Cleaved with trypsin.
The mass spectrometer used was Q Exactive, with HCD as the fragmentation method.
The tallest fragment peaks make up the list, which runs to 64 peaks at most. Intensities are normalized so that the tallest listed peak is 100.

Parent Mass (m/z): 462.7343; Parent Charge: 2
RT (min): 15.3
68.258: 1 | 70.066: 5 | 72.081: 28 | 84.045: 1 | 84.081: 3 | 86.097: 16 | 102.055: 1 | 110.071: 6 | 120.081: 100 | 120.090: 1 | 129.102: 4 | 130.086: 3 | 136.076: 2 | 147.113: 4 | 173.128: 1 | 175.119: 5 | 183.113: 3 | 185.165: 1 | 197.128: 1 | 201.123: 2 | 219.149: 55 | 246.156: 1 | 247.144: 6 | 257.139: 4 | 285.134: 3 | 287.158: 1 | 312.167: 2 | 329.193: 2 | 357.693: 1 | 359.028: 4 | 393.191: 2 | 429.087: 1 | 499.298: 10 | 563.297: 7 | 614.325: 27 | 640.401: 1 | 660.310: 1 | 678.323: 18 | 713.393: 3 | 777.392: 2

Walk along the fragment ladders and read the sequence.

Precursor (2+) at m/z 462.7343: neutral mass 923.454 Da.

Reading from the C-terminal end, the y series starts at water plus a proton (19.018):
y1 175.119: +156.101 = R
y2 246.156: +71.037 = A
y3 393.191: +147.035 = M(+15.99)
y5 563.297: +170.106 = a gap, perhaps A + V, or G + L/I
y6 678.323: +115.026 = D
y7 777.392: +99.069 = V
Spacing between the final y ion and MH+: 147.07 = F

From these steps alone: FVD<gap 170.106>M[+15.9949]AR.

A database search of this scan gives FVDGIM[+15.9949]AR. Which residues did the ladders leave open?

GI accounts for the 170.106 gap (calc. 170.106).
Its calculated mass is 923.453 Da, and the precursor gives 923.454.

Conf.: firm
Assignments: 72.081 = Imm-V | 86.097 = Imm-L/I | 120.081 = Imm-F | 175.119 = y1 | 219.149 = a2 | 246.156 = y2 | 247.144 = b2 | 329.193 = y3-64 | 393.191 = y3 | 499.298 = y5-64 | 563.297 = y5 | 614.325 = y6-64 | 660.310 = y6-18 | 678.323 = y6 | 713.393 = y7-64 | 777.392 = y7